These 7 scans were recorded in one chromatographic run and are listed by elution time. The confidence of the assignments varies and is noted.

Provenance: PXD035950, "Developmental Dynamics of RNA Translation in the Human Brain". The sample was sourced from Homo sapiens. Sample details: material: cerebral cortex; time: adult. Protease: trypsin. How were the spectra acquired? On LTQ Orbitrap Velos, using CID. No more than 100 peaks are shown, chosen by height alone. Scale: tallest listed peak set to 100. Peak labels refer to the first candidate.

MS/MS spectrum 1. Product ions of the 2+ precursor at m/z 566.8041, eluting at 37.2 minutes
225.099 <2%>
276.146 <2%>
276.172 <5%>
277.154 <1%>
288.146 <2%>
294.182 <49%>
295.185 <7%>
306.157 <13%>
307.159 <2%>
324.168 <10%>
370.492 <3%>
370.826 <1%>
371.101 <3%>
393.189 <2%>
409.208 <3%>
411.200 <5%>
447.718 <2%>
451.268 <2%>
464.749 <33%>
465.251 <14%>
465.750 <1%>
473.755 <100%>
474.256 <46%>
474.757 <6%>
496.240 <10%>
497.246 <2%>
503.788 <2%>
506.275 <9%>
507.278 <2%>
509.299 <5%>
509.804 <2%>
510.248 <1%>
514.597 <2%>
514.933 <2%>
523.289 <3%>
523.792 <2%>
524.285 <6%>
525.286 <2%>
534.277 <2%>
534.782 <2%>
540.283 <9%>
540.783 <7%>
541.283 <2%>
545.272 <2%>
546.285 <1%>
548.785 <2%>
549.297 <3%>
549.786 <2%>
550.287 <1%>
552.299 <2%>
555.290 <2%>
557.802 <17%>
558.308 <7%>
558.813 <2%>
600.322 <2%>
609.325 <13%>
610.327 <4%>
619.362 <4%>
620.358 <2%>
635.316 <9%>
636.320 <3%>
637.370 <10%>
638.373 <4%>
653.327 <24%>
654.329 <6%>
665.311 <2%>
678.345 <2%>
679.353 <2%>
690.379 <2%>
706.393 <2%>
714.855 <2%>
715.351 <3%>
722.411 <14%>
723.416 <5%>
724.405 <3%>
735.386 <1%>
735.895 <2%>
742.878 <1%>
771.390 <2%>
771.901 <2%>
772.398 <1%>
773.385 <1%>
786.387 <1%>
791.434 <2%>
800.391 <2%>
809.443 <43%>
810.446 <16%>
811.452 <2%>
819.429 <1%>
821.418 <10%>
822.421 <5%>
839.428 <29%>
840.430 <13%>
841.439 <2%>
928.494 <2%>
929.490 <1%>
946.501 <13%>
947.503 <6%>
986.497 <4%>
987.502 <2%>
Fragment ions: 294.182: y2 +FK | 409.208: y3 +D | 496.240: y4 +S | 609.325: y5 +I | 722.411: y6 +L | 809.443: y7 +S | 946.501: y8 +H | 473.755: y8^2 | 523.289: y9^2 +V | 324.168: b3 +SVH | 411.200: b4 +S | 524.285: b5 +L | 637.370: b6 +I | 724.405: b7 +S | 839.428: b8 +D | 986.497: b9 +F | 276.172: y2-H2O | 277.154: y2-NH3 | 791.434: y7-H2O | 928.494: y8-H2O | 464.749: y8-H2O^2 | 306.157: b3-H2O | 393.189: b4-H2O | 506.275: b5-H2O | 619.362: b6-H2O | 706.393: b7-H2O | 821.418: b8-H2O | 557.802: precursor-H2O^2 | 225.099: internal-HS | 451.268: internal-HSLI | 295.185: y2 iso1 | 307.159: b3-H2O iso1 | 465.251: y8-H2O^2 iso1 | 465.750: y8-H2O^2 iso2 | 474.256: y8^2 iso1 | 474.757: y8^2 iso2 | 497.246: y4 iso1 | 507.278: b5-H2O iso1 | 523.792: y9^2 iso1 | 525.286: b5 iso1 | 558.308: precursor-H2O^2 iso1 | 558.813: precursor-H2O^2 iso2 | 610.327: y5 iso1 | 638.373: b6 iso1 | 723.416: y6 iso1 | 810.446: y7 iso1 | 811.452: y7 iso2 | 822.421: b8-H2O iso1 | 840.430: b8 iso1 | 841.439: b8 iso2 | 929.490: y8-H2O iso1 | 947.503: y8 iso1 | 987.502: b9 iso1
Putative peptide: SVHSLISDFK (0.99)
Monoisotopic mass: 1131.5924 Da
Explained intensity: 80%
Organism: Homo sapiens
Order taken from the database: none

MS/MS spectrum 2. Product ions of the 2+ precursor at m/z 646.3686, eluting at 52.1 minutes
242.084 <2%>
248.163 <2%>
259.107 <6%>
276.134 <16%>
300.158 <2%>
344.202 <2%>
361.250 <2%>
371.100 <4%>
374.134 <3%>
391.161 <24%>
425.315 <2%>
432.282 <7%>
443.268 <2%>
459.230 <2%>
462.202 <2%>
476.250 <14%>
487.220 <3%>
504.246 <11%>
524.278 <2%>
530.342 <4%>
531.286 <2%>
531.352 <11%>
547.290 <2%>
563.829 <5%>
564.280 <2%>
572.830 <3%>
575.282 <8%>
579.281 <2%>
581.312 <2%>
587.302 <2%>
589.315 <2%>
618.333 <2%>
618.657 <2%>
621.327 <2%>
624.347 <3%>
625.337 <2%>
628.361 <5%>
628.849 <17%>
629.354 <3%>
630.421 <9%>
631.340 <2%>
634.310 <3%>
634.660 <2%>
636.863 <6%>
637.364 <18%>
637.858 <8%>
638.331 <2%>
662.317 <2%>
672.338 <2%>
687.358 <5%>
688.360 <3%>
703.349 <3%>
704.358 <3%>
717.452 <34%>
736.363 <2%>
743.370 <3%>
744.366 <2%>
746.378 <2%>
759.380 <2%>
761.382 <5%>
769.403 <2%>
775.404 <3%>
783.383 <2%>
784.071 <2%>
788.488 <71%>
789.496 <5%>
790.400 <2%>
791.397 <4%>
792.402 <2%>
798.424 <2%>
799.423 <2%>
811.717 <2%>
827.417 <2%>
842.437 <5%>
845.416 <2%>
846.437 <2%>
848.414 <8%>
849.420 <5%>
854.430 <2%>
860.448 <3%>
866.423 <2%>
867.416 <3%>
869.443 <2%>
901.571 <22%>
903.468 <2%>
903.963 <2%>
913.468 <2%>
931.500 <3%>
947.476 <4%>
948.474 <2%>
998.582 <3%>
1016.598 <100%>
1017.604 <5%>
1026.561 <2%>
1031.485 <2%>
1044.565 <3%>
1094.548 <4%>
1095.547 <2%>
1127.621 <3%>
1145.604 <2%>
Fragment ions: 248.163: y2 +TK | 361.250: y3 +L | 432.282: y4 +A | 788.488: y7 +KVE | 901.571: y8 +I | 391.161: b3 +NFE | 504.246: b4 +I | 860.448: b7 +KVE | 931.500: b8 +A | 1044.565: b9 +L | 1145.604: b10 +T | 374.134: b3-NH3 | 487.220: b4-NH3 | 842.437: b7-H2O | 913.468: b8-H2O | 1026.561: b9-H2O | 1127.621: b10-H2O | 476.250: a4 | 637.364: precursor-H2O^2 | 637.858: precursor-NH3^2 | 300.158: internal-VEA | 789.496: y7 iso1
Putative peptide: NFEIKVEALTK (0.60); alternatively NFIEKEVALTK (0.10); alternatively another sequence or form (0.30)

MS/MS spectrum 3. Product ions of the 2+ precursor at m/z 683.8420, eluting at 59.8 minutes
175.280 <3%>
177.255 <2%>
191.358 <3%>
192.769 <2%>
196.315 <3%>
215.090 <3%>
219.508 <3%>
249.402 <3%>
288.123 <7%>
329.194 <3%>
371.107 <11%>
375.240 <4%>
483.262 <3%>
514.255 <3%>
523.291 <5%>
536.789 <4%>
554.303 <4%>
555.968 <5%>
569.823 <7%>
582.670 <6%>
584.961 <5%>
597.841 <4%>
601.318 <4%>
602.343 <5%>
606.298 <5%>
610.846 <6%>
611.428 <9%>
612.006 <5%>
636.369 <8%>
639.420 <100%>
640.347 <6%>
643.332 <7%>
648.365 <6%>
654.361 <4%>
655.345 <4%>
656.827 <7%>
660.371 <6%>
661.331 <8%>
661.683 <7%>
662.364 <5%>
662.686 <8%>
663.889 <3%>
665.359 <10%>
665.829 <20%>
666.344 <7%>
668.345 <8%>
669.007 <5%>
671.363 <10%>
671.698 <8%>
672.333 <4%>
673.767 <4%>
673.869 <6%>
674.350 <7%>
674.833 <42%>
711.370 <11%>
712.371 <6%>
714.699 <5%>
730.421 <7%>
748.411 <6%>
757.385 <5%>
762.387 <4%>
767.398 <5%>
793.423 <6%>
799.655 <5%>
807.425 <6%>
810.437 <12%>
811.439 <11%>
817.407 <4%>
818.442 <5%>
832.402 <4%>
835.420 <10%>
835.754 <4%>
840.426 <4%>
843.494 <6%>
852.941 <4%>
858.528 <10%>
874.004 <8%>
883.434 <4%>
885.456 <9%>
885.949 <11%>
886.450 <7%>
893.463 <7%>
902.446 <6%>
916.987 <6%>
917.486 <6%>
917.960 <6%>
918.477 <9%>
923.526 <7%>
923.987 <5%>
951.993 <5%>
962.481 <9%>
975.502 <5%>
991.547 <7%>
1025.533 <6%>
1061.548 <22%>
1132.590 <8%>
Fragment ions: 514.255: b5 | 661.331: b6 +F | 962.481: b9 +STL | 1061.548: b10 +V | 1132.590: b11 +A | 288.123: y3-H2O | 601.318: y6-H2O | 835.420: y8-H2O | 674.833: precursor-H2O^2
Putative peptide: IGVDEFSTLVAES (0.90)
Monoisotopic mass: 1365.6664 Da
Explained intensity: 16%
Organism: Homo sapiens
Order taken from the database: I1-E5, S7-L9, E12-S13

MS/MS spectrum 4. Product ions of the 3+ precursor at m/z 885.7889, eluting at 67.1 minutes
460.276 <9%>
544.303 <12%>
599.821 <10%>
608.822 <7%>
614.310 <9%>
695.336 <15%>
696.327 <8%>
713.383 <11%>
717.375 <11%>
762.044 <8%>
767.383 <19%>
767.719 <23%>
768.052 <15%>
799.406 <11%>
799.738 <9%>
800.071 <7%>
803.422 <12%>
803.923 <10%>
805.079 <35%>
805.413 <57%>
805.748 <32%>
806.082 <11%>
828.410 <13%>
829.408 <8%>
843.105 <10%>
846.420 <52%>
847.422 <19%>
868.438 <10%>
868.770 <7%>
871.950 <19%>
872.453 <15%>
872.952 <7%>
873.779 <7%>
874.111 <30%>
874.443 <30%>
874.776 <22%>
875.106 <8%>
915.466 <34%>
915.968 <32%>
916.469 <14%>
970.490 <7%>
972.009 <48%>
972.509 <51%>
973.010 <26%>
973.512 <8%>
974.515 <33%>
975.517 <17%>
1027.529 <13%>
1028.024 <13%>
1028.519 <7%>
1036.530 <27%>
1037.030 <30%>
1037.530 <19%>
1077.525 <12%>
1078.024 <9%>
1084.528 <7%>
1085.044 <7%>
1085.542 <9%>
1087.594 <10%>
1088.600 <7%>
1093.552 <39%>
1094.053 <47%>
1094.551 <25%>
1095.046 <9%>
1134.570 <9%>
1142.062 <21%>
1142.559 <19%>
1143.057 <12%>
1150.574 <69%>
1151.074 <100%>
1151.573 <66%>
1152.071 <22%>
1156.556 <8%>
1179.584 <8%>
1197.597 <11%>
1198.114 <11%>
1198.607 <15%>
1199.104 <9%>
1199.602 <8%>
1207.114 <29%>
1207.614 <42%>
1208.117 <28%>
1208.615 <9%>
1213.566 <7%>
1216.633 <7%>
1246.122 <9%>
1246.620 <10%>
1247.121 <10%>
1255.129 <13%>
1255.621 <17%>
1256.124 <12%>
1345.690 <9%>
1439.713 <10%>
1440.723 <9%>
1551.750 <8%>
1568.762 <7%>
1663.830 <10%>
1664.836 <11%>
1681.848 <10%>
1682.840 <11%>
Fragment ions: 460.276: y4 | 717.375: y6 +QE | 846.420: y7 +E | 974.515: y8 +K | 1087.594: y9 +I | 544.303: y9^2 | 1216.633: y10 +E | 608.822: y10^2 | 1345.690: y11 +E | 803.422: y13^2 +FL | 871.950: y14^2 +H | 915.466: y15^2 +S | 972.009: y16^2 +L | 1036.530: y17^2 +E | 1093.552: y18^2 +N | 1150.574: y19^2 +N | 767.383: y19^3 | 1207.114: y20^2 +I | 805.079: y20^3 | 1197.597: b10 | 1439.713: b12 +LE | 1568.762: b13 +E | 1681.848: b14 +I | 1255.129: b21^2 | 828.410: y7-H2O | 599.821: y10-H2O^2 | 1027.529: y17-H2O^2 | 1085.044: y18-NH3^2 | 1142.062: y19-NH3^2 | 1198.114: y20-H2O^2 | 695.336: b6-H2O | 696.327: b6-NH3 | 1179.584: b10-H2O | 1663.830: b14-H2O | 1246.122: b21-H2O^2 | 767.719: y19^3 iso1 | 768.052: y19^3 iso2 | 803.923: y13^2 iso1 | 805.413: y20^3 iso1 | 805.748: y20^3 iso2 | 806.082: y20^3 iso3 | 829.408: y7-H2O iso1 | 847.422: y7 iso1 | 872.453: y14^2 iso1 | 872.952: y14^2 iso2 | 915.968: y15^2 iso1 | 916.469: y15^2 iso2 | 972.509: y16^2 iso1 | 973.010: y16^2 iso2 | 973.512: y16^2 iso3 | 975.517: y8 iso1 | 1028.024: y17-H2O^2 iso1 | 1028.519: y17-H2O^2 iso2 | 1037.030: y17^2 iso1 | 1037.530: y17^2 iso2 | 1085.542: y18-NH3^2 iso1 | 1088.600: y9 iso1 | 1094.053: y18^2 iso1 | 1094.551: y18^2 iso2 | 1095.046: y18^2 iso3 | 1142.559: y19-NH3^2 iso1 | 1143.057: y19-NH3^2 iso2 | 1151.074: y19^2 iso1 | 1151.573: y19^2 iso2 | 1152.071: y19^2 iso3 | 1198.607: y20-H2O^2 iso1 | 1199.104: y20-H2O^2 iso2 | 1199.602: y20-H2O^2 iso3 | 1207.614: y20^2 iso1 | 1208.117: y20^2 iso2 | 1208.615: y20^2 iso3 | 1246.620: b21-H2O^2 iso1 | 1247.121: b21-H2O^2 iso2 | 1255.621: b21^2 iso1 | 1256.124: b21^2 iso2 | 1440.723: b12 iso1 | 1664.836: b14-H2O iso1 | 1682.840: b14 iso1
Putative peptide: ELINNELSHFLEEIKEQEVVDK (0.99)
Monoisotopic mass: 2654.3439 Da
Explained intensity: 87%
Organism: Homo sapiens
Order taken from the database: E1-L2, Q17-E18, V19-D21

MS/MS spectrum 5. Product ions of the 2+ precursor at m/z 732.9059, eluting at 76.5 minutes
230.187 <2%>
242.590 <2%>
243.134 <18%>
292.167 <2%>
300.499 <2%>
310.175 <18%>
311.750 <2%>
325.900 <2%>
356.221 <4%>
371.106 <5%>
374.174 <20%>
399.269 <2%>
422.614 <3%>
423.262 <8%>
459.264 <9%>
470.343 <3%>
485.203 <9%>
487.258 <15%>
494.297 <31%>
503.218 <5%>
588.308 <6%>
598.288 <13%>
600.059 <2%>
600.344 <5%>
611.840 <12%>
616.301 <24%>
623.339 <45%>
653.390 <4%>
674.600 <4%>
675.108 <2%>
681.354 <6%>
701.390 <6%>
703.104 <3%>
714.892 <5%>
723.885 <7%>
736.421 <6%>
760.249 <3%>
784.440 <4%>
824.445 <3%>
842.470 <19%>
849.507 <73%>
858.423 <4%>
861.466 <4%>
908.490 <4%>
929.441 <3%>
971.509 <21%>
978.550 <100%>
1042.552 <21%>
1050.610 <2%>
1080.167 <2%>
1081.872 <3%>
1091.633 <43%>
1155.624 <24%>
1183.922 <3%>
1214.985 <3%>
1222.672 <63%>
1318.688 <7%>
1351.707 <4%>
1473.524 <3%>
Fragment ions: 310.175: y2 +YK | 423.262: y3 +I | 494.297: y4 +A | 623.339: y5 +E | 736.421: y6 +I | 849.507: y7 +I | 978.550: y8 +E | 1091.633: y9 +L | 1222.672: y10 +M | 611.840: y10^2 | 1351.707: y11 +E | 243.134: b2 +LE | 374.174: b3 +M | 487.258: b4 +L | 616.301: b5 +E | 842.470: b7 +II | 971.509: b8 +E | 1042.552: b9 +A | 1155.624: b10 +I | 1318.688: b11 +Y | 292.167: y2-H2O | 598.288: b5-H2O | 459.264: a4 | 588.308: a5 | 503.218: internal-EMLE
Putative peptide: LEMLEIIEAIYK (0.99)
Monoisotopic mass: 1463.7946 Da
Explained intensity: 84%
Organism: Homo sapiens
Order taken from the database: none

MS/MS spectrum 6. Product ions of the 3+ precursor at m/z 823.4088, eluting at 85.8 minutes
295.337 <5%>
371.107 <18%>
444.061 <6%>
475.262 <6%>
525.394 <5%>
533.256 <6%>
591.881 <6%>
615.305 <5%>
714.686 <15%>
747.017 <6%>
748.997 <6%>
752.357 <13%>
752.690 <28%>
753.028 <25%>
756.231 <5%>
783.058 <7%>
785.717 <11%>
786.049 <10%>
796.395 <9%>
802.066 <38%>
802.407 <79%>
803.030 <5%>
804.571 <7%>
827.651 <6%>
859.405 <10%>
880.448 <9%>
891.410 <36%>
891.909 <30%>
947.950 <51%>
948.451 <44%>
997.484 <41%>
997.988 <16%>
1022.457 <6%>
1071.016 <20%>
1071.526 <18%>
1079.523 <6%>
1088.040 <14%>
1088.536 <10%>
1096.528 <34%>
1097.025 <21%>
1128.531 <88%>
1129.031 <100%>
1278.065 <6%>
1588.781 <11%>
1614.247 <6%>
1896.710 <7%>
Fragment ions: 752.357: y6 | 880.448: y7 +K | 891.410: y14^2 | 947.950: y15^2 +I | 997.484: y16^2 +V | 1071.016: y17^2 +F | 1128.531: y18^2 +D | 752.690: y18^3 | 785.717: y19^3 +V | 475.262: b4 | 1588.781: b13 | 1088.040: b18^2 | 859.405: y14-CH4SO^2 | 1096.528: y18-CH4SO^2 | 1079.523: b18-NH3^2 | 753.028: y18^3 iso1 | 786.049: y19^3 iso1 | 891.909: y14^2 iso1 | 948.451: y15^2 iso1 | 997.988: y16^2 iso1 | 1071.526: y17^2 iso1 | 1088.536: b18^2 iso1 | 1097.025: y18-CH4SO^2 iso1 | 1129.031: y18^2 iso1
Putative peptide: LVDFVIHFMEEIDKEISEM(ox)K (0.90)
Monoisotopic mass: 2467.2015 Da
Explained intensity: 71%
Organism: Homo sapiens
Order taken from the database: H7-D13, E15-E18, M19-K20

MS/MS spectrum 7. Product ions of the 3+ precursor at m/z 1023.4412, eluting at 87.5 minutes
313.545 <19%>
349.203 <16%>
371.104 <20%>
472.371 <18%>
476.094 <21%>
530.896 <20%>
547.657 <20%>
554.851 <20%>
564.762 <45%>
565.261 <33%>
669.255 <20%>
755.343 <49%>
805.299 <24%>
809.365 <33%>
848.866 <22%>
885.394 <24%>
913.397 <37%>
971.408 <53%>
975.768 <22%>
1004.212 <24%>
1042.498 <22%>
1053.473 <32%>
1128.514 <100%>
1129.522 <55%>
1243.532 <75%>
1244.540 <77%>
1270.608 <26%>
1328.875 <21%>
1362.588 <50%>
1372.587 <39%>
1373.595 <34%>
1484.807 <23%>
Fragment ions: 755.343: y6 | 1128.514: y9 +PFE | 564.762: y9^2 | 1243.532: y10 +D | 1372.587: y11 +E | 809.365: b7 | 1053.473: b9 +PF | 848.866: b14^2 | 913.397: b15^2 +E | 565.261: y9^2 iso1 | 1129.522: y9 iso1 | 1244.540: y10 iso1 | 1373.595: y11 iso1
Putative peptide: EFFGGRDPFSFDFFEDPFEDFFGNR (0.90)
Monoisotopic mass: 3067.3089 Da
Explained intensity: 58%
Organism: Homo sapiens
Order taken from the database: E1-D7, P8-F9, S10-F14, P17-E19, D20-R25